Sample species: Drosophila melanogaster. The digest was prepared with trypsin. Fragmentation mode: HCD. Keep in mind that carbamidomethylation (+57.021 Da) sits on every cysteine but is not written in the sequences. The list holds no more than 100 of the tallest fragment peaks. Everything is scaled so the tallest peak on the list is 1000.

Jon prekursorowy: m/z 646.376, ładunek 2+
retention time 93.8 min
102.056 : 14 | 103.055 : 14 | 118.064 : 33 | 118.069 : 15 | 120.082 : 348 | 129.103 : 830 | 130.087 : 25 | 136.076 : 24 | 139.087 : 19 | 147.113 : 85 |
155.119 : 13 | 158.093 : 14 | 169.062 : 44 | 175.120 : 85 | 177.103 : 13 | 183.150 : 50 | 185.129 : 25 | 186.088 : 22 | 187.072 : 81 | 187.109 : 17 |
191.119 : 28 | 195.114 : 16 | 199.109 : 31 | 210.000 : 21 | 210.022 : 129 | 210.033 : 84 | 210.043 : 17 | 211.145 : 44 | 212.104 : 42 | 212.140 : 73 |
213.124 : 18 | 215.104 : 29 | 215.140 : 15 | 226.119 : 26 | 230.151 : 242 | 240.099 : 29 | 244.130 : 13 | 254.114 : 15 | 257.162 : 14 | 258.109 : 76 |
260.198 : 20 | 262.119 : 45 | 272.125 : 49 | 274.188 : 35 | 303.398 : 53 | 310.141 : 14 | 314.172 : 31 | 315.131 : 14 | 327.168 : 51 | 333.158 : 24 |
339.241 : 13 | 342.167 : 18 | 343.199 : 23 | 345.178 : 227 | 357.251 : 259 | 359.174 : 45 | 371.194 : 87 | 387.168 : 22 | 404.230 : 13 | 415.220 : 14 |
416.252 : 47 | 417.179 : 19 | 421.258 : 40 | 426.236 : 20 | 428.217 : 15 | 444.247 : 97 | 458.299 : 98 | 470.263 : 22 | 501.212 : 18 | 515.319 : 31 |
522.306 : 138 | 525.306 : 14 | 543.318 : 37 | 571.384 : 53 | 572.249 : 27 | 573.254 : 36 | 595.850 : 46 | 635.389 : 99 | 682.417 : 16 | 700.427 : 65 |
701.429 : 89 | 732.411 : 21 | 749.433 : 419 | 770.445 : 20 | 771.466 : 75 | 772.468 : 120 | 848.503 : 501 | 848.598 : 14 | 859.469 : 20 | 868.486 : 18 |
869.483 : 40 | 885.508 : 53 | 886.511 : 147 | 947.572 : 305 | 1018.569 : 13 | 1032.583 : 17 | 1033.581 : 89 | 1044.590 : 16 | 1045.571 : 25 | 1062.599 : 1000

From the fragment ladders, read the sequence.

A neutral mass of 1290.737 Da follows from the precursor at m/z 646.376 with charge 2+.

The y-ion series, read from the C-terminus, with a start of 19.018 (water plus a proton):
y1 175.120: +156.102 = R
y2 274.188: +99.068 = V
y3 421.258: +147.070 = F
y4 522.306: +101.048 = T
y5 635.389: +113.083 = L/I
y6 749.433: +114.044 = N
y7 848.503: +99.070 = V
y8 947.572: +99.069 = V
y9 1062.599: +115.027 = D
MH+ minus the last y ion: 229.15 = a gap consistent with K + T

b ions in order from the N-terminus, measured from a proton (1.007):
b2 230.151: +229.144 = a gap consistent with K + T
b3 345.178: +115.027 = D
b4 444.247: +99.069 = V
b5 543.318: +99.071 = V
b7 770.445: +227.127 = a gap consistent with A + R, or L/I + N, or Q + V
b9 1018.569: +248.124 = a gap consistent with F + T
From the last b ion to the whole peptide (MH+ - H2O): 255.17 = a gap consistent with R + V

Reading, N- to C-terminus: (229.144 Da)DVVNLTFVR (unresolved stretches are given as masses). L stands for leucine or isoleucine, which have the same mass.

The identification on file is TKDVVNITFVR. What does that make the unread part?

The gap of 229.144 is TK, calculated 229.143.
Whole peptide: calculated 1290.730 Da, measured 1290.737.

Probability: 0.99
Labelled peaks: 1062.599 y9 | 848.503 y7 | 749.433 y6 | 120.082 F immonium | 947.572 y8 | 230.151 b2 | 345.178 b3 | 522.306 y4 | 635.389 y5 | 444.247 b4 | 175.120 y1 | 212.140 b2-H2O | 327.168 b3-H2O | 416.252 a4 | 595.850 y10^2+ | 421.258 y3 | 543.318 b5 | 274.188 y2 | 515.319 a5 | 314.172 int DVV | 215.104 int DV | 1045.571 y9-NH3 | 343.199 int KDV | 732.411 y6-NH3 | 770.445 b7 | 426.236 b4-H2O | 213.124 b2-NH3 | 187.109 int DV-CO | 1044.590 y9-H2O | 215.140 int IT | 428.217 int DVVN | 158.093 y1-NH3 | 257.162 y2-NH3 | 525.306 b5-H2O | 404.230 y3-NH3 | 1018.569 b9 | 244.130 int KD
Looks chimeric with: EGAFNAEITPIK (2+), giving 147.113 y1 | 187.072 b2 | 258.109 b3 | 260.198 y2 | 357.251 y3 | 458.299 y4 | 571.384 y5 | 700.427 y6 | 771.466 y7 | 885.508 y8 | 1032.583 y9